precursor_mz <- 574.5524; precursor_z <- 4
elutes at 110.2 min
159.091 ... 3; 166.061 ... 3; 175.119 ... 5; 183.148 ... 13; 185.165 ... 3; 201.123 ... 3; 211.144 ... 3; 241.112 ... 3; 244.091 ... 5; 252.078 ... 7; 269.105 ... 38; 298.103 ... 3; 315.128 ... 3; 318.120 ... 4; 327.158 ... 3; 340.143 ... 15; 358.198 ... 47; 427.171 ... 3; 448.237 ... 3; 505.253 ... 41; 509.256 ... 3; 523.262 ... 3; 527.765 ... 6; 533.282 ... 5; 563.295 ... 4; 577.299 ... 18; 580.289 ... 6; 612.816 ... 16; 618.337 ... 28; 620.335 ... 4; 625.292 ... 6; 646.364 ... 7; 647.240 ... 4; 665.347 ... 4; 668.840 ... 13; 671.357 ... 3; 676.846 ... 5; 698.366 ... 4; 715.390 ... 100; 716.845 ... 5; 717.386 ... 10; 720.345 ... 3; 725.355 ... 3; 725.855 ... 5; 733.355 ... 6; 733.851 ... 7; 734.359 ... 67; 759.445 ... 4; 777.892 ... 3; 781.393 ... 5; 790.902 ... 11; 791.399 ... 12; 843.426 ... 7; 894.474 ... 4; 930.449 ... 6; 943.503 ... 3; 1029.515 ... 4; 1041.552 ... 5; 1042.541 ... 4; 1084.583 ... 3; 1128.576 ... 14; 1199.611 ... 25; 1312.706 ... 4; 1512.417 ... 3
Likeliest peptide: MHASFIRPGGVAQDLPLGLC[Carbamidomethyl]R, probability 99%
Mods: carbamidomethylation on C20; Chemical formula: C100H163N31O27S2; Precursor mass error: +1.3 ppm; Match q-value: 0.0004; Observed mass: 2294.180 Da; Residues the ladder does not order: M1-H2, F5-R7, P8-G10, L19-C20
Assignments:
| m/z | ion |
|---|---|
| 715.390 | y6 |
| 734.359 | b14^2 |
| 358.198 | y6^2 |
| 505.253 | y4 |
| 269.105 | b2 |
| 618.337 | y5 |
| 577.299 | b11^2 |
| 612.816 | b12^2 |
| 340.143 | b3 |
| 183.148 | int(LP-CO) |
| 791.399 | b15^2 M+1 |
| 790.902 | b15^2 |
| 843.426 | b7 |
| 527.765 | b10^2 |
| 175.119 | y1 |
| 725.855 | b14-H2O^2 M+1 |
| 244.091 | int(QD) |
| 676.846 | b13^2 |
| 318.120 | y2-NH3 |
| 698.366 | y6-NH3 |
| 211.144 | int(LP) |
| 315.128 | int(AQD) |
| 725.355 | b14-H2O^2 |
| 241.112 | a2 |
| 427.171 | b4 |
| 943.503 | y8 |
| 448.237 | y3 |

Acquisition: The origin of the sample is Arabidopsis thaliana. Proteolysis: trypsin.